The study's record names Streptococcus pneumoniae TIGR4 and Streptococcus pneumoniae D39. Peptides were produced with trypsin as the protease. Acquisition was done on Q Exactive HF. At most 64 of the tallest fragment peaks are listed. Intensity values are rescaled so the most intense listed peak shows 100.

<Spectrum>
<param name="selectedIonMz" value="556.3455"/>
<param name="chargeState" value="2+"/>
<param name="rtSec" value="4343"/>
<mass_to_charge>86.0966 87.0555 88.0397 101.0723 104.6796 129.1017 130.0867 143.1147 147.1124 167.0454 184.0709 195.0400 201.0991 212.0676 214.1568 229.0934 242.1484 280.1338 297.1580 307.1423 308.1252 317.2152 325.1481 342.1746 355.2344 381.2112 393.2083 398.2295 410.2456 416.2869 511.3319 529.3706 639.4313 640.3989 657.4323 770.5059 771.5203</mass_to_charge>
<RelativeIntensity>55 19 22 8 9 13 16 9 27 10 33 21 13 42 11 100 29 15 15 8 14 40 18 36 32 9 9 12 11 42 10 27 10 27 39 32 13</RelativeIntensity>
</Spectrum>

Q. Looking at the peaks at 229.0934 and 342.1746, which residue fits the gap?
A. The two peaks differ by 113.0812; this matches leucine or isoleucine (L/I), residue mass 113.0841.

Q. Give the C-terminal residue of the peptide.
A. K, that is, lysine.

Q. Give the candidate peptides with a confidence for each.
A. NNLIQIVGIK
Probability correct: 0.99

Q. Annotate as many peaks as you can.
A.
86.0966,imm(L/I)
87.0555,a1
101.0723,imm(Q)
129.1017,y1-H2O
130.0867,y1-NH3
147.1124,y1
201.0991,a2
212.0676,b2-NH3
214.1568,int. IQ-CO
229.0934,b2
242.1484,int. IQ
317.2152,y3
325.1481,b3-NH3
342.1746,b3
355.2344,int. LIQ
416.2869,y4
529.3706,y5
640.3989,y6-NH3
657.4323,y6
770.5059,y7

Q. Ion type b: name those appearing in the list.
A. b2 and b3.